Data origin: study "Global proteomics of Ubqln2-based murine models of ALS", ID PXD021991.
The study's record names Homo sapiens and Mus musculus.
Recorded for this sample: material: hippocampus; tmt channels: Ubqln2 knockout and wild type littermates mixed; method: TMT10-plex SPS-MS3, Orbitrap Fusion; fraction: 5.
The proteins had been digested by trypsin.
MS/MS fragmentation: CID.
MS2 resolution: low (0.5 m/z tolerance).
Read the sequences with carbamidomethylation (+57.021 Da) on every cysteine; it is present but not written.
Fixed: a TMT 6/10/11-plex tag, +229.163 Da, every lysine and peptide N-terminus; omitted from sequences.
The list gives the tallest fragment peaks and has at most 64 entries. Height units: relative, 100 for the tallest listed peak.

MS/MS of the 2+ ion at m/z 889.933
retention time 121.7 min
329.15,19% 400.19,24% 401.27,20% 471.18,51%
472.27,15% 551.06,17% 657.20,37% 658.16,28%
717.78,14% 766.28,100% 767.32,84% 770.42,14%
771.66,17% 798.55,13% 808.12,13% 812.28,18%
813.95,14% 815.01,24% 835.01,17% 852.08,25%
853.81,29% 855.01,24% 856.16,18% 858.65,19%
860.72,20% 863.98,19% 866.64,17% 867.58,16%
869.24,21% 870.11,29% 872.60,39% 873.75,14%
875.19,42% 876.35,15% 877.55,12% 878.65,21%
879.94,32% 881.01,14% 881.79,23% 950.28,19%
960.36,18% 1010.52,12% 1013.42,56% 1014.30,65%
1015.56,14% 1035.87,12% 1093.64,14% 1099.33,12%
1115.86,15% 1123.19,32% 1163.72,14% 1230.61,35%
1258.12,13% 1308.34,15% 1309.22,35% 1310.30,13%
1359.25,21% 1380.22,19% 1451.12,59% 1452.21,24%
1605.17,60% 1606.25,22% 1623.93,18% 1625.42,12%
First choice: VAAWLQDSEEMDR (very high)
PTMs: only the fixed ones; Elemental formula: C73[13C]4H120N19[15N]O26S; Calculated mass: 1777.8508 Da; Cleavages seen: 6 of 12; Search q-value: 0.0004; Precursor neutral mass: 1777.851 Da
Matched peaks:
m/z 329.15: b1
m/z 400.19: b2
m/z 471.18: b3
m/z 472.27: b3 isotope
m/z 657.20: b4
m/z 766.28: y6
m/z 770.42: b5
m/z 1013.42: b7
m/z 1308.34: y10